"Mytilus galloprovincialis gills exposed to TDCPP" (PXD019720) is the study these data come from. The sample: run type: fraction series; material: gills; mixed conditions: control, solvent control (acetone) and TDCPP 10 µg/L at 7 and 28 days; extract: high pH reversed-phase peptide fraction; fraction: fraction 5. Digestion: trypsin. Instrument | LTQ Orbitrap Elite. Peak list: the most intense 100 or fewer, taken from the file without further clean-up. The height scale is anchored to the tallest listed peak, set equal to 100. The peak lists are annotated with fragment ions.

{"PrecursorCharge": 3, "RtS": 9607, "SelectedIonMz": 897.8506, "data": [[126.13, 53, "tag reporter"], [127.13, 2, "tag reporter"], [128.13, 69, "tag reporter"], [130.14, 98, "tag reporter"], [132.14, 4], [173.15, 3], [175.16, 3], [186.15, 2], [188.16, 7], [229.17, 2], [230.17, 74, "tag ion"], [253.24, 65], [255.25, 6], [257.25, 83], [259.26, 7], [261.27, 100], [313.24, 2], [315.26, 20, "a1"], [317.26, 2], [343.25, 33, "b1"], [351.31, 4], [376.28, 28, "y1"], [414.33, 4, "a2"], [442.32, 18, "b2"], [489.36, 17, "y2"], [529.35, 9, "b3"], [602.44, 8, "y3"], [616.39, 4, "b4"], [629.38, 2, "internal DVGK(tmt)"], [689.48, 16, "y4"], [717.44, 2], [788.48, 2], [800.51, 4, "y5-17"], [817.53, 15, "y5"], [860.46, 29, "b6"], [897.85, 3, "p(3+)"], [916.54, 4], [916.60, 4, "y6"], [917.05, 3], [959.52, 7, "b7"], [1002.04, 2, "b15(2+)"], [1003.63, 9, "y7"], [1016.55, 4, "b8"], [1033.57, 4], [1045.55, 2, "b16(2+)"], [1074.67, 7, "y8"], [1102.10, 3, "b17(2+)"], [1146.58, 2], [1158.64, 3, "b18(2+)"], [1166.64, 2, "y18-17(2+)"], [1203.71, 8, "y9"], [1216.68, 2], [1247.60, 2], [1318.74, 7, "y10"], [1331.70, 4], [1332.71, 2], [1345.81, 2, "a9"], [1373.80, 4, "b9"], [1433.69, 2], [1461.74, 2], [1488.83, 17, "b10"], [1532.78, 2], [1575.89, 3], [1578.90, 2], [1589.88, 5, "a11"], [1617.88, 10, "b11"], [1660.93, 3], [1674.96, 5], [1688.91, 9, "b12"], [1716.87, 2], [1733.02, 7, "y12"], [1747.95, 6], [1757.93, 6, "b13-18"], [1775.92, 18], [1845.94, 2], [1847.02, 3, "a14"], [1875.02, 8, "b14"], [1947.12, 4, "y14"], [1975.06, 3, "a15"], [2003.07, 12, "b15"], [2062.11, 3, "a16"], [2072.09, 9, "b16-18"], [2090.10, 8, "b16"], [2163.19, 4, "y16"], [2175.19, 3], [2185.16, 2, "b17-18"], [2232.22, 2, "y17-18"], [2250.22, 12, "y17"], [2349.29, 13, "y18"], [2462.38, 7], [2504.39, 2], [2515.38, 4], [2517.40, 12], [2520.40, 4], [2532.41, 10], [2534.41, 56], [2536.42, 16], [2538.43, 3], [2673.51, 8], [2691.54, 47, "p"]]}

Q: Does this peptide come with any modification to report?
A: Yes, modified as follows: a TMT 6/10/11-plex tag on the N-terminus, a TMT 6/10/11-plex tag on K9 and a TMT 6/10/11-plex tag on K19.

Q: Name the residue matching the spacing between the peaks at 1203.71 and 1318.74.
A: For a gap of 115.03, the match is aspartate (D), with residue mass 115.03.

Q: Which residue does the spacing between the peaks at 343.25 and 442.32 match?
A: Gap: 99.07 | Match: valine (V) | Residue mass: 99.07

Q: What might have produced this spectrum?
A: (tmt)-LVSSEDVGK(tmt)DEASVQSLLK(tmt) (confident, 99%)

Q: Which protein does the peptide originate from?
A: Spectrin beta chain (MGAL_10B079156, A0A8B6DFL6), residues 765 to 783; it is shared, with other genes numbering 1.

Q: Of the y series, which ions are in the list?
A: y1, y2, y3, y4, y5, y6, y7, y8, y9, y10, y12, y14, y16, y17 and y18.

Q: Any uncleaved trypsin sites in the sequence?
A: The chain stayed uncut after K9, which makes 1.